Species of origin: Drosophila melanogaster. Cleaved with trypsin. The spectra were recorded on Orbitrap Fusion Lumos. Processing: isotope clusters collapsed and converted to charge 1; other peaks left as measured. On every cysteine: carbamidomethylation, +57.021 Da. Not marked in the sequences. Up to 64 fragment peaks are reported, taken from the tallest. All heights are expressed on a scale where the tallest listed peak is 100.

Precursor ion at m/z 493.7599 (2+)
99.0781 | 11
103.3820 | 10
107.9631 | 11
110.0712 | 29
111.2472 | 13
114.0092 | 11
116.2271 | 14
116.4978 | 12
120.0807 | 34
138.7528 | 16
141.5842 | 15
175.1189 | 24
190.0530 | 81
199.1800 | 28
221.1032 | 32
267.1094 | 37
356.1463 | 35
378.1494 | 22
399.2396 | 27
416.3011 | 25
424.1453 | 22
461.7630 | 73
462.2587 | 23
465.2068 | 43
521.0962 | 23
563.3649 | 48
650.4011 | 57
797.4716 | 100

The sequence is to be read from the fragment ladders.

With a charge of 2+, the precursor at m/z 493.7599 amounts to 985.505 Da as a neutral molecule.

The y ladder begins at 19.018 (water plus a proton) and is read from the C-terminus:
y1 175.1189: +156.1011 = R
y3 416.3011: +241.1822 = a gap consistent with K + L/I
y4 563.3649: +147.0638 = F
y5 650.4011: +87.0362 = S
y6 797.4716: +147.0705 = F
How far from the last y ion to MH+? 189.04 = M(+15.99) with the terminal +42.01

The b-ion series, read from the N-terminus, with a start of 1.007 (one proton):
b1 190.0530: +189.0457 = M(+15.99) with the terminal +42.01
b3 424.1453: +234.0923 = a gap consistent with A + Y, or F + S, or H + P

These steps get as far as (ac)-M(ox)FSF<gap 241.1822>R, leaving the gaps open.

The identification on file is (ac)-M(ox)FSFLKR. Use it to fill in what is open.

- LK: calculated 241.179, observed 241.1822
Calculated mass 985.506 Da; observed 985.505 Da.

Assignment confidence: very strong, 98%
Peak assignments: 175.1189 y1 | 416.3011 y3 | 563.3649 y4 | 650.4011 y5 | 797.4716 y6 | 399.2396 y6^2 | 190.0530 b1 | 424.1453 b3 | 461.7630 prec-CH4SO^2 | 120.0807 immonium F